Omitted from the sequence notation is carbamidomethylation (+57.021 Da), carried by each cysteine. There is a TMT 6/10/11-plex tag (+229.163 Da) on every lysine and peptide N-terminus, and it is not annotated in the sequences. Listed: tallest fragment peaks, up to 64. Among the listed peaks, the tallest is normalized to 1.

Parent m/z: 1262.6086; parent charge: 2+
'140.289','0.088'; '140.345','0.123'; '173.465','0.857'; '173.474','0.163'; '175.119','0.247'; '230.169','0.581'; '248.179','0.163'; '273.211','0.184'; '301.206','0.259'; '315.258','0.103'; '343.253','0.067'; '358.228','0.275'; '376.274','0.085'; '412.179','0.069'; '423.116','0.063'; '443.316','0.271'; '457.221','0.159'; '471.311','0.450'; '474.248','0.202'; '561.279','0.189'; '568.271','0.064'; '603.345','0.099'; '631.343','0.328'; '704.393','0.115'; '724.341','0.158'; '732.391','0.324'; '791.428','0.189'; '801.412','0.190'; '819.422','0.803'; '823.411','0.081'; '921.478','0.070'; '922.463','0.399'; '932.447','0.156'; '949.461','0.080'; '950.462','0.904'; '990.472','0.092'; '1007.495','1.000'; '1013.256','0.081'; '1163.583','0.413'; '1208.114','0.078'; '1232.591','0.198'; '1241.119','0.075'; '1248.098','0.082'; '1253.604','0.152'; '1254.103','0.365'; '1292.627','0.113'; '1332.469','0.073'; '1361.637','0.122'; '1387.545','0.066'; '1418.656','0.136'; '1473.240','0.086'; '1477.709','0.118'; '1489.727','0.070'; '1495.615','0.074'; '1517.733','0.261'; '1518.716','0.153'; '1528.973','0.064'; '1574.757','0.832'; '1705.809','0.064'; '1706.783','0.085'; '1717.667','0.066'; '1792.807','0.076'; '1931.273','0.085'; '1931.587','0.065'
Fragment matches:
y1	175.119
y4	474.248
y5	561.279
y6	724.341
y7	823.411
y9	1007.495
y11	1163.583
y12	1292.627
y14	1477.709
y15	1574.757
y16	1705.809
b1	301.206
b2	358.228
b3	471.311
b4	631.343
b5	732.391
b6	819.422
b7	950.462
b10	1232.591
b11	1361.637
b12	1418.656
b13	1517.733
y4-17	457.221
y9-17	990.472
b6-18	801.412
b7-18	932.447
a1	273.211
a3	443.316
a4	603.345
a5	704.393
a6	791.428
a7	922.463
a13	1489.727
precursor-18^2	1253.604
precursor-17^2	1254.103
internal-PGQE	412.179
internal-PGQEGV	568.271
tag ion	230.169
Candidates:
* AGICTSMPGQEGVPSVYSPMAR: very strong, 99%
PTMs: only the fixed ones
Formula: C104[13C]4H175N28[15N]O34S3
Monoisotopic mass: 2523.2123 Da
Mass error: -3.8 ppm
Share of listed intensity explained: 78%
Bond coverage: 17 of 21
Source protein: amidase (CTHT_0059210, G0SD75)
Position in protein: 239-260
Observed mass: 2523.203 Da

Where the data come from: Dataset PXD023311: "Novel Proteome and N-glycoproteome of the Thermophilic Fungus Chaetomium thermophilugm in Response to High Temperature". Source organism: Thermochaetoides thermophila. Conditions of this sample: strain: CGMCC 3.17990; material: mycelium; medium: CCM medium; time: 3 days growth; temperature: 30, 50 and 55 °C mixed in one TMT set; fraction: 13. Proteolysis: trypsin. Which instrument and fragmentation? Q Exactive Plus and HCD.